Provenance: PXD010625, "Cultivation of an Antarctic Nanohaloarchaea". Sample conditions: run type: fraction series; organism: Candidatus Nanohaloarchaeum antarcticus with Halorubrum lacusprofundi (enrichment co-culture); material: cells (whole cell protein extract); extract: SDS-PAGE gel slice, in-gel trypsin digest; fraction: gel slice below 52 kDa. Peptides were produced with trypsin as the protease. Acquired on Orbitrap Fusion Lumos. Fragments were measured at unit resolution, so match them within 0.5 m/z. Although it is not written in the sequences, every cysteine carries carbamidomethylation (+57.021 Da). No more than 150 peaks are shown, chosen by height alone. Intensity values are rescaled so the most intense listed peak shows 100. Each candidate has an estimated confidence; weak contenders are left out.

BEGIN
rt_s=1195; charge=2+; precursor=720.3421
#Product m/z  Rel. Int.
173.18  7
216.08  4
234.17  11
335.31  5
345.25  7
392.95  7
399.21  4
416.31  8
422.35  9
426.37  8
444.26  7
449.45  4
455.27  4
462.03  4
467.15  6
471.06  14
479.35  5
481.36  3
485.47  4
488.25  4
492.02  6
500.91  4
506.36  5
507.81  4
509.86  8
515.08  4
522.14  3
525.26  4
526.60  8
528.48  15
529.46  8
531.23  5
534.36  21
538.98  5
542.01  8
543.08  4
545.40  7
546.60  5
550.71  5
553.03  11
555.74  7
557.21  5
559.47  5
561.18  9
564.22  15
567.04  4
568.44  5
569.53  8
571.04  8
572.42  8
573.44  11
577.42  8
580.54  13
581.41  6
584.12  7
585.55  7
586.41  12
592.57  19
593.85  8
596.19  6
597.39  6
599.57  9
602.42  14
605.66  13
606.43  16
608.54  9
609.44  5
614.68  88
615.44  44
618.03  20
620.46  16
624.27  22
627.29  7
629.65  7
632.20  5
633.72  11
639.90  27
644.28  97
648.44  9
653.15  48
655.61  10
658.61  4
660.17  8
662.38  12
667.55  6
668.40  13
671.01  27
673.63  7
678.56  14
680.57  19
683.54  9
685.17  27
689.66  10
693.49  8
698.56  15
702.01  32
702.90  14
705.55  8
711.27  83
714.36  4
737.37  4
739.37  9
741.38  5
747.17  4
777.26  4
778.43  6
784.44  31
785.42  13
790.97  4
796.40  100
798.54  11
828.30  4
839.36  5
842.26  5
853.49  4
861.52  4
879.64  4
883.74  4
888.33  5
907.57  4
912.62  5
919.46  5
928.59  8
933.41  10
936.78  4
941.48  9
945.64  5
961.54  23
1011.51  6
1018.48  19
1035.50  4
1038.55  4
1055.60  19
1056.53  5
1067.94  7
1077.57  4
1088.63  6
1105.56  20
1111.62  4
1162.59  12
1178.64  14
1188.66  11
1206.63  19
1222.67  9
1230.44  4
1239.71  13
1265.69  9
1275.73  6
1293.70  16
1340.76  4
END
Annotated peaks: 234.17 -> y2, 335.31 -> y3, 422.35 -> y4, 479.35 -> y5, 796.40 -> y8, 534.36 -> y10++, 1239.71 -> y12, 620.46 -> y12++, 1340.76 -> y13, 671.01 -> y13++, 644.28 -> b6, 741.38 -> b7, 798.54 -> b8, 961.54 -> b9, 1018.48 -> b10, 1105.56 -> b11, 1206.63 -> b12, 1293.70 -> b13, 778.43 -> y8-H2O, 627.29 -> b6-NH3, 1188.66 -> b12-H2O, 173.18 -> a2, 345.25 -> a4, 1077.57 -> a11, 1178.64 -> a12, 711.27 -> precursor-H2O++
Interpretation: VTGDRDPGYGSTSK
P(correct): 0.99
Molecular formula: C59H94N18O24
Precursor error: +0.6 ppm
Bonds covered: 11 of 13
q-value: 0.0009
Measured neutral mass: 1438.670 Da
Order not shown by the fragments: G3-D4, R5-D6